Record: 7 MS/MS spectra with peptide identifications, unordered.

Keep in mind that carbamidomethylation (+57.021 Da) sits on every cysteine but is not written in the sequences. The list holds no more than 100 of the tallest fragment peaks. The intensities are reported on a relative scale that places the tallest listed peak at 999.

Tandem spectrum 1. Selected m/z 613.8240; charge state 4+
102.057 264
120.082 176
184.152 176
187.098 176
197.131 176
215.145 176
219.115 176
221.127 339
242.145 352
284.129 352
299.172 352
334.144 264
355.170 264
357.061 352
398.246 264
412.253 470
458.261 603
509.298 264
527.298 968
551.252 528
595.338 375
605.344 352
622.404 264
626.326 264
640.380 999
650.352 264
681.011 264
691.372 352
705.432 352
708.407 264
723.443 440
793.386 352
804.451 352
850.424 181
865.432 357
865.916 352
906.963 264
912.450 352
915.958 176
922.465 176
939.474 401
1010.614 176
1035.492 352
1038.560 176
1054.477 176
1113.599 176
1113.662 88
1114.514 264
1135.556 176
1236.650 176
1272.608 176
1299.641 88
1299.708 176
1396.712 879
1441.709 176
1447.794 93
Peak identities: 458.261 (y4), 708.407 (y6), 1113.599 (y9), 1396.712 (y12), 865.432 (y15++), 915.958 (y16++), 681.011 (y18+++), 299.172 (b3), 412.253 (b4), 622.404 (b6), 723.443 (b7), 691.372 (y6-NH3), 906.963 (y16-H2O++), 705.432 (b7-H2O), 1038.560 (b10-H2O), 120.082 (imm F)
Leading candidate: QGLLPLTFADPADYNKIHPVDK (prob. 90%)
Share of listed intensity explained: 32%
Bonds covered: 8 of 21
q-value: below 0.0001
Residues the ladder does not order: Q1-L3, P5-L6, F8-D10, P11-D13, Y14-K16, I17-H18, P19-K22

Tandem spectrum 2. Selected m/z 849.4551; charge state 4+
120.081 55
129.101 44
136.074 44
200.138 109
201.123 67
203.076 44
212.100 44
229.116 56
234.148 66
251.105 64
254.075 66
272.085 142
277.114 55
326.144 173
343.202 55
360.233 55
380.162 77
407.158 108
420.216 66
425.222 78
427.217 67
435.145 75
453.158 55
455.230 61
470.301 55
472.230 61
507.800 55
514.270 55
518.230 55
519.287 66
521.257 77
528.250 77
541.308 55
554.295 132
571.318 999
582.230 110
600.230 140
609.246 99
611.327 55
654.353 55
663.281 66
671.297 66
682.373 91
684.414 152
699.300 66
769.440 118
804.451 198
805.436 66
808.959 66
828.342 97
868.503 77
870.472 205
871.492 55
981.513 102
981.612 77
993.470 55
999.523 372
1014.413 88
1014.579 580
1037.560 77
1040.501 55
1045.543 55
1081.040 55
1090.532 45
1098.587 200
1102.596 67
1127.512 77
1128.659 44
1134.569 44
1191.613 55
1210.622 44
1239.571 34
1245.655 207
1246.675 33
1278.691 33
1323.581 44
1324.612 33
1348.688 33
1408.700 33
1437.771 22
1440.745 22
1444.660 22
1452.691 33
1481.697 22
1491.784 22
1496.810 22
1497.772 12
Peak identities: 234.148 (y2), 804.451 (y8), 1014.579 (y10), 507.800 (y10++), 470.301 (b4), 769.440 (b7), 868.503 (b8), 981.612 (b9), 1134.569 (b21++), 129.101 (y1-H2O), 1090.532 (b20-NH3++), 120.081 (imm F)
Leading candidate: VLKEVEAVIPDHCVFASNTSALPISEIAAVSK (prob. 90%)
Share of listed intensity explained: 18%
Bonds covered: 8 of 31
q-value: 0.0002
Residues the ladder does not order: V1-E4, V5-A7, P10-A21, P23-I24, S25-V30, S31-K32

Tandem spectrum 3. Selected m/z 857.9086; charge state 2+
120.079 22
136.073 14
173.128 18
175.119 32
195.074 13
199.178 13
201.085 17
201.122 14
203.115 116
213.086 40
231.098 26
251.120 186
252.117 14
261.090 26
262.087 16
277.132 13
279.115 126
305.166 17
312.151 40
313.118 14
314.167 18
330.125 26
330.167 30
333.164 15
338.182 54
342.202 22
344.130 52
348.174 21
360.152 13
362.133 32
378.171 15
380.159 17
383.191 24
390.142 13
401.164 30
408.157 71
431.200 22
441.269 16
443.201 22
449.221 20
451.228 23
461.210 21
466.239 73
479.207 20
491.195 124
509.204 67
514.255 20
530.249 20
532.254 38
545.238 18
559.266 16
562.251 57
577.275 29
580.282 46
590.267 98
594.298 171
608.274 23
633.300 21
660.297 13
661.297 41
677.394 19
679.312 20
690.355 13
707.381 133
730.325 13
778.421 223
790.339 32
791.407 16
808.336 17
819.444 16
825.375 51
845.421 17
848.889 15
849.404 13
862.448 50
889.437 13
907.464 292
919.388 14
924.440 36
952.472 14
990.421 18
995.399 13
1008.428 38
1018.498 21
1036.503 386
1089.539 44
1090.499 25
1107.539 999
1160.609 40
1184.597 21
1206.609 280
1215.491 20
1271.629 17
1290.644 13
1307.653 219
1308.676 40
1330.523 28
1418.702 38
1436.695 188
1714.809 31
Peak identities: 175.119 (y1), 338.182 (y2), 466.239 (y3), 594.298 (y4), 707.381 (y5), 778.421 (y6), 907.464 (y7), 1036.503 (y8), 1107.539 (y9), 1206.609 (y10), 1307.653 (y11), 1436.695 (y12), 279.115 (b2), 408.157 (b3), 509.204 (b4), 608.274 (b5), 679.312 (b6), 1008.428 (b9), 577.275 (y4-NH3), 690.355 (y5-NH3), 1018.498 (y8-H2O), 1089.539 (y9-H2O), 1418.702 (y12-H2O), 390.142 (b3-H2O), 491.195 (b4-H2O), 590.267 (b5-H2O), 661.297 (b6-H2O), 790.339 (b7-H2O), 919.388 (b8-H2O), 990.421 (b9-H2O), 251.120 (a2), 380.159 (a3), 580.282 (a5), 1714.809 (p), 173.128 (internal TV-CO), 201.085 (internal AE), 201.122 (internal TV), 213.086 (internal ET-H2O), 231.098 (internal ET), 261.090 (internal ME), 330.167 (internal ETV), 401.164 (internal AEEA), 120.079 (imm F)
Leading candidate: FMETVAEEALQQYR (prob. 99%)
Share of listed intensity explained: 76%
Bonds covered: 12 of 13
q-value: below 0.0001
Residues the ladder does not order: F1-M2

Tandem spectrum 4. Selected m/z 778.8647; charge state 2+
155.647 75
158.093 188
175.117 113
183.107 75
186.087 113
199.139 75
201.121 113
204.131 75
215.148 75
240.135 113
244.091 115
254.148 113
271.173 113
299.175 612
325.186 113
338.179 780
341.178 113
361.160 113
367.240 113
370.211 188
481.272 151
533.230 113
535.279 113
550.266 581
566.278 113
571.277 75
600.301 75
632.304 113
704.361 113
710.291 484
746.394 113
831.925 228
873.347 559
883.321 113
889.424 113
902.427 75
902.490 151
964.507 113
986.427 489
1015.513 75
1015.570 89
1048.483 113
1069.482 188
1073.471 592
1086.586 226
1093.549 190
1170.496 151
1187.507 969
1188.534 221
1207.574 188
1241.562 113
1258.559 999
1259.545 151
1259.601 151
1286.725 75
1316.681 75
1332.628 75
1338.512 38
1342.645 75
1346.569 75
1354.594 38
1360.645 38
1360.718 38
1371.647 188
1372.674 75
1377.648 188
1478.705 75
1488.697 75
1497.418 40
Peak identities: 175.117 (y1), 338.179 (y2), 550.266 (y4), 710.291 (y5), 873.347 (y6), 986.427 (y7), 1073.471 (y8), 1187.507 (y9), 1258.559 (y10), 1371.647 (y11), 186.087 (b2), 299.175 (b3), 370.211 (b4), 571.277 (b6), 533.230 (y4-NH3), 1170.496 (y9-NH3), 1354.594 (y11-NH3), 158.093 (a2), 271.173 (a3), 201.121 (internal SL)
Leading candidate: NALANSLYCPDYR (prob. 99%)
Share of listed intensity explained: 58%
Bonds covered: 10 of 12
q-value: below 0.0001
Residues the ladder does not order: N1-A2, P10-D11

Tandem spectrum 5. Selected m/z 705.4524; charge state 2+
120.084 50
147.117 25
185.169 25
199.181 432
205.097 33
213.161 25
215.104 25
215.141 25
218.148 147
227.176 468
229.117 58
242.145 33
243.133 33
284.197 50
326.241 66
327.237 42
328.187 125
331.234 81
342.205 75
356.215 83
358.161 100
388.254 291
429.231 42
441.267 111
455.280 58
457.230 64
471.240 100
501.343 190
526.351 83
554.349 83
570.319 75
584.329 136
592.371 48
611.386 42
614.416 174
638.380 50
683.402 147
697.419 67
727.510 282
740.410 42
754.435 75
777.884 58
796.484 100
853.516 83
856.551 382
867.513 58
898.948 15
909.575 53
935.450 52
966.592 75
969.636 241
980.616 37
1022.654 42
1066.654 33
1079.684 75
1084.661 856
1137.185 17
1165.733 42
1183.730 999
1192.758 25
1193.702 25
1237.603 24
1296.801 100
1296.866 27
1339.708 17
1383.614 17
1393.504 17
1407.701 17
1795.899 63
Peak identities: 218.148 (y2), 331.234 (y3), 388.254 (y4), 501.343 (y5), 614.416 (y6), 727.510 (y7), 856.551 (y8), 969.636 (y9), 1084.661 (y10), 1183.730 (y11), 592.371 (y11++), 1296.801 (y12), 227.176 (b2), 326.241 (b3), 441.267 (b4), 554.349 (b5), 683.402 (b6), 796.484 (b7), 909.575 (b8), 1022.654 (b9), 1079.684 (b10), 1192.758 (b11), 1066.654 (y10-H2O), 1165.733 (y11-H2O), 199.181 (a2), 213.161 (internal LV), 215.104 (internal VD), 215.141 (internal LE-CO), 229.117 (internal DL), 243.133 (internal LE), 284.197 (internal LLG), 328.187 (internal LVD), 358.161 (internal DLE), 457.230 (internal VDLE)
Leading candidate: LLVDLELLLGIAK (prob. 99%)
Share of listed intensity explained: 77%
Bonds covered: 11 of 12
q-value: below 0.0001
Residues the ladder does not order: A12-K13

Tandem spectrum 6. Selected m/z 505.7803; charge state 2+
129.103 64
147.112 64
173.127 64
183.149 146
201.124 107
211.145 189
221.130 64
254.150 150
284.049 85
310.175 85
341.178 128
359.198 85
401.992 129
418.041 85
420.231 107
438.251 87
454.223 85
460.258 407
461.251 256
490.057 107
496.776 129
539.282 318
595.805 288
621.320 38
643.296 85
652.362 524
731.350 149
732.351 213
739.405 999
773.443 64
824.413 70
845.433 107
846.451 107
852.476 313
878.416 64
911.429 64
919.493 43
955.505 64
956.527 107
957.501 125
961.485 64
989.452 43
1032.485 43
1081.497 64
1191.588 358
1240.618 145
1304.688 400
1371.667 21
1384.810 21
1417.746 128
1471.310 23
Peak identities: 147.112 (y1), 310.175 (y2), 539.282 (y4), 652.362 (y5), 739.405 (y6), 852.476 (y7), 359.198 (b4), 129.103 (y1-H2O), 254.150 (b3-H2O), 341.178 (b4-H2O), 496.776 (p-H2O++)
Leading candidate: GTISLTQYK (prob. 99%)
Share of listed intensity explained: 37%
Bonds covered: 6 of 8
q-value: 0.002
Residues the ladder does not order: G1-T2, T6-Q7

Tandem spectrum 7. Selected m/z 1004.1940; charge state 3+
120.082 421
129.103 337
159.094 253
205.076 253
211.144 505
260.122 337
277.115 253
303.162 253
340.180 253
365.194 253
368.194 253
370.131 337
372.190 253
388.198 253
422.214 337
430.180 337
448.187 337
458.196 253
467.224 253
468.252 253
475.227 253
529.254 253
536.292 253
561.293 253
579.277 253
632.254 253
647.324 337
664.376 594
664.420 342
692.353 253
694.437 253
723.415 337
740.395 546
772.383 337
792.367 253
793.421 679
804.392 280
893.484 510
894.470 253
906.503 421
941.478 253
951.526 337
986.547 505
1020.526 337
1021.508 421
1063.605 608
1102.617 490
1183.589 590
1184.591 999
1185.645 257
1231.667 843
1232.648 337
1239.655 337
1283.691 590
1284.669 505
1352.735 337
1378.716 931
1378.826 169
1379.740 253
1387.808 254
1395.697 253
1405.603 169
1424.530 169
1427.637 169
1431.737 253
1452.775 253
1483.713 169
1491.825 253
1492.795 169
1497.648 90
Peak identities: 664.376 (y5), 793.421 (y6), 906.503 (y7), 1102.617 (y9), 1231.667 (y10), 1378.716 (y11), 1491.825 (y12), 692.353 (b6), 986.547 (y8-NH3), 372.190 (internal NSGL), 120.082 (imm F)
Leading candidate: IFM[Oxidation]GNLDNSGLKVNLFEVPLEVQYVR (prob. 90%)
Share of listed intensity explained: 23%
Bonds covered: 8 of 25
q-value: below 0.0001
Residues the ladder does not order: I1-L6, D7-N14, V18-P19, V22-R26

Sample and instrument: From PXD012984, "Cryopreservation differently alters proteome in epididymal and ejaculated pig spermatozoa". The sample was sourced from Sus scrofa domesticus. Recorded for this sample: material: spermatozoa. Digestion was done with trypsin. Instrument for these spectra: TripleTOF 5600.